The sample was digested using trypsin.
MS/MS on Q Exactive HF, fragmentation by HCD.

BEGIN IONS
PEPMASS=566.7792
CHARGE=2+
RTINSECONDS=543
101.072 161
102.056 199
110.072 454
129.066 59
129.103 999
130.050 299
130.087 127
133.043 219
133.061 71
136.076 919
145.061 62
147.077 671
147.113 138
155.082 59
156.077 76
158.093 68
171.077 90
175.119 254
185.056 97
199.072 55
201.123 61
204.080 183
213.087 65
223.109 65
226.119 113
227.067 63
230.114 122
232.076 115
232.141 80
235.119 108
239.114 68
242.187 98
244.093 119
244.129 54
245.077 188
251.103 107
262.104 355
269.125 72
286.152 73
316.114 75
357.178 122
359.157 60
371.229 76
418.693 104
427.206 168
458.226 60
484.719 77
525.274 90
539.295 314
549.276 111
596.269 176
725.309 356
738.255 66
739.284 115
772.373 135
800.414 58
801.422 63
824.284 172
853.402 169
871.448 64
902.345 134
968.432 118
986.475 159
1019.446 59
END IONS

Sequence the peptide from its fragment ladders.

Precursor: m/z 566.7792; charge: 2+; neutral mass: 1131.544 Da.

For the y series, read from the C-terminus and start from water plus a proton (19.018):
y1 147.077: +128.059 = Q
y2 262.104: +115.027 = D
y(n) 1019.446: +757.342 = a gap, left open
Difference between MH+ and the last y ion: 113.11 = L/I

We read the b series from the N-terminus, starting from a proton (1.007):
b2 242.187: +241.180 = possibly K + L/I (order not shown)
b3 371.229: +129.042 = E
b(n) 800.414: +429.185 = a gap, left open
b(n) 871.448: +71.034 = A
b(n) 986.475: +115.027 = D
From the last b ion to the whole peptide (MH+ - H2O): 128.07 = Q

Across the two ladders, b 242.187 to the complement of y 1019.446: 128.07 = K

From these steps alone: LKE<429.185>ADQ. L = Leu or Ile.

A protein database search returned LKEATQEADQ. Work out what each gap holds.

ATQE weighs 429.186, for the gap of 429.185.
Peptide mass: 1131.541 Da (calculated).

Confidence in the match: very strong
Peaks accounted for:
Q immonium 101.072
E immonium 102.056
y1-H2O 129.066
y1-NH3 130.050
y1 147.077
b2 242.187
y2-H2O 244.093
y2-NH3 245.077
y2 262.104
y3-NH3 316.114
int(TQE) 359.157
b3 371.229
b7 800.414
b8 871.448
b9 986.475
y9 1019.446